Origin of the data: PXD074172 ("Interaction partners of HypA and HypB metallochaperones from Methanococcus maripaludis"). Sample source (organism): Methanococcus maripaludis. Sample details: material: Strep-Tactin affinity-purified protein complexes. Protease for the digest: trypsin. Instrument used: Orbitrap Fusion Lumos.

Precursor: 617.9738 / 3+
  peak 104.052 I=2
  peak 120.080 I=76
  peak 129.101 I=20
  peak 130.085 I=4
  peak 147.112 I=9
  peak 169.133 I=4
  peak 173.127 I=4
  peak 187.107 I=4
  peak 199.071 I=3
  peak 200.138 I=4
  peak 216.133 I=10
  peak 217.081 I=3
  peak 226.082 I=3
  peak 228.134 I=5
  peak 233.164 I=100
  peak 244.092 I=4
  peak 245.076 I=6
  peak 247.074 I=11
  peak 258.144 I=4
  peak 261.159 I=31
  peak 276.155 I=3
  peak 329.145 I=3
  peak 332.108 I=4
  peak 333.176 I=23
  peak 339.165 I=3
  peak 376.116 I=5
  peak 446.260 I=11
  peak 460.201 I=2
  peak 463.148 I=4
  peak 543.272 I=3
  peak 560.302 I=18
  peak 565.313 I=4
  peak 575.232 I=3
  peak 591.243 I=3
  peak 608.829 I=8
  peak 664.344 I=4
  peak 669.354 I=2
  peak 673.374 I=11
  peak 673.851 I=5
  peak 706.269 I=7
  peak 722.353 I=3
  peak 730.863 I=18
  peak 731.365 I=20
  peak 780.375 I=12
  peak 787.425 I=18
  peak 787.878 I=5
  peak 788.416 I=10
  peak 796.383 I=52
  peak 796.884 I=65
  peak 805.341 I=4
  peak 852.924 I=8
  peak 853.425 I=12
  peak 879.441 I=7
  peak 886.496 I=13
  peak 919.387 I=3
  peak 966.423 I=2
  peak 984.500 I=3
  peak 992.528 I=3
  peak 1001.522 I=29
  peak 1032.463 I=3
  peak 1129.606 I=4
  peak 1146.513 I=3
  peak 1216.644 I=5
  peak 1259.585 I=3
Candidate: FLMDESKDVNINIGEK, probability 99%
Modified residues: none; Chemical formula: C80H130N20O28S; Monoisotopic mass: 1850.9084 Da; Backbone bonds with an ion: 13 of 15; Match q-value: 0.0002; Protein match: S-layer protein (slp, Q6M088); Protein positions: 452-467; Taxon: Methanococcus maripaludis
Identified fragments:
a(2): 233.164
imm(F): 120.080
y(14)^2 13C: 796.884
y(14)^2: 796.383
b(2): 261.159
y(9): 1001.522
y(3): 333.176
y(13)^2 13C: 731.365
y(1)-H2O: 129.101
y(13)^2: 730.863
y(7): 787.425
y(5): 560.302
y(8): 886.496
y(15)^2 13C: 853.425
b(14)-NH3^2: 780.375
int MD: 247.074
y(4): 446.260
int SK: 216.133
y(1): 147.112
y(15)^2: 852.924
y(11)^2: 608.829
int DE: 245.076
int MDE: 376.116
y(11): 1216.644
int NI: 228.134
y(1)-NH3: 130.085
y(12)-H2O^2: 664.344
y(10)^2: 565.313
int MDES: 463.148
y(2)-H2O: 258.144
int DES: 332.108
int NI-CO: 200.138
y(2): 276.155
int ES: 217.081
int DVN: 329.145
y(13)-NH3^2: 722.353
y(9)-NH3: 984.500
y(5)-NH3: 543.272
int ES-H2O: 199.071
b(8): 966.423
int DESK: 460.201
imm(M): 104.052